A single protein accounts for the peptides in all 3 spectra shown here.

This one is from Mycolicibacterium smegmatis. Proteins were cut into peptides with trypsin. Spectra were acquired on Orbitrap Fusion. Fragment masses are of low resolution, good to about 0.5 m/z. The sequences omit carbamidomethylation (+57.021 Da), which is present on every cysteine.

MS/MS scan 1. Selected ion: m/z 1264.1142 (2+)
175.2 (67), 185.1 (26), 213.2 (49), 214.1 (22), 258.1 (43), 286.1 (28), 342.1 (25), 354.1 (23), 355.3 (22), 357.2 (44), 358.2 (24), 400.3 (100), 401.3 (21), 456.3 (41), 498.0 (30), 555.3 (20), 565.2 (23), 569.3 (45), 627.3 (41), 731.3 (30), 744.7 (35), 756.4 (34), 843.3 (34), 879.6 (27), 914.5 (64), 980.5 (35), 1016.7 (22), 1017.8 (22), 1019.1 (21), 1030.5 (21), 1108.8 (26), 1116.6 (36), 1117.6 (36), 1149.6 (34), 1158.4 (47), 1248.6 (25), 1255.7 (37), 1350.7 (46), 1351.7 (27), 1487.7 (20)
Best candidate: IVVGEAVEGWHAYSDASEVQPQR
Probability correct: 0.99
Fragment matches: 175.2 -> y1 +R | 400.3 -> y3 +PQ | 627.3 -> y5 +VQ | 756.4 -> y6 +E | 914.5 -> y8 +AS | 1116.6 -> y10 +SD | 1350.7 -> y12 +AY | 1487.7 -> y13 +H | 744.7 -> y13^2+ | 1108.8 -> y20^2+ | 1158.4 -> y21^2+ +V | 213.2 -> b2 +IV | 569.3 -> b6 | 1248.6 -> b12 | 286.1 -> y2-NH3 | 185.1 -> a2 | 843.3 -> y7 or b16^2+ | 401.3 -> y3 13C | 1351.7 -> y12 13C

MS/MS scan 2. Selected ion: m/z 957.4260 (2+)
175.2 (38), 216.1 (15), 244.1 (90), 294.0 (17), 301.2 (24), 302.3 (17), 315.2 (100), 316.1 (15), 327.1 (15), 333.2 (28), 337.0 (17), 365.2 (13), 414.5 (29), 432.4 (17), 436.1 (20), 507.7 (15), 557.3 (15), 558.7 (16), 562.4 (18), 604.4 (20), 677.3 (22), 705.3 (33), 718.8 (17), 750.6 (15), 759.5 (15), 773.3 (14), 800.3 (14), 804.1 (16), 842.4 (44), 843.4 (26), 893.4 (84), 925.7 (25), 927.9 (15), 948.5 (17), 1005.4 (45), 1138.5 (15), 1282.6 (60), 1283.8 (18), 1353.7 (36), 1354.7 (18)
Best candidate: NEAVM(ox)AGGYYHTGDVASR
Probability correct: 0.99
Fragment matches: 175.2 -> y1 +R | 333.2 -> y3 +AS | 432.4 -> y4 +V | 604.4 -> y6 +GD | 705.3 -> y7 +T | 842.4 -> y8 +H | 1005.4 -> y9 +Y | 1282.6 -> y12 +GGY | 1353.7 -> y13 +A | 677.3 -> y13^2+ | 800.3 -> y15^2+ +VM(ox) | 244.1 -> b2 +NE | 315.2 -> b3 +A | 216.1 -> a2 | 948.5 -> precursor-H2O^2+ | 843.4 -> y8 13C | 1354.7 -> y13 13C

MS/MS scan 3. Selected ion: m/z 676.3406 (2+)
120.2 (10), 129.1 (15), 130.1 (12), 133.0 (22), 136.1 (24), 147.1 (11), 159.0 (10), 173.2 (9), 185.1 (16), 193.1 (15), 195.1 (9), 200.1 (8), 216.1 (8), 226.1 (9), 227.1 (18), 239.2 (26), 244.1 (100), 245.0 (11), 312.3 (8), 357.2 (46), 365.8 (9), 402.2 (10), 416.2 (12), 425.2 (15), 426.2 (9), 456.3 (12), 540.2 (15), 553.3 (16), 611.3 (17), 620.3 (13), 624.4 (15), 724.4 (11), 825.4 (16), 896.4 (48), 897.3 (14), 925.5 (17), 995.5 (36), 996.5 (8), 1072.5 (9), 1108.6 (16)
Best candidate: DQLVATIADYDK
Probability correct: 0.99
Fragment matches: 147.1 -> y1 +K | 425.2 -> y3 +YD | 540.2 -> y4 +D | 611.3 -> y5 +A | 825.4 -> y7 +TI | 896.4 -> y8 +A | 995.5 -> y9 +V | 1108.6 -> y10 +L | 244.1 -> b2 +DQ | 357.2 -> b3 +L | 456.3 -> b4 +V | 129.1 -> y1-H2O | 226.1 -> b2-H2O | 227.1 -> b2-NH3 | 1072.5 -> b10-H2O | 216.1 -> a2 | 724.4 -> y6 or b7-NH3 | 136.1 -> imm Y | 897.3 -> y8 13C | 996.5 -> y9 13C

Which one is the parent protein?
AMP-dependent synthetase and ligase (MSMEG_5650, A0R3Z5).

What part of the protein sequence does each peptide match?
DQLVATIADYDK (13-24), IVVGEAVEGWHAYSDASEVQPQR (164-186), NEAVMAGGYYHTGDVASR (410-427).

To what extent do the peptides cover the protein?
Of the 562 residues in the protein, the peptides cover 53, or 9%.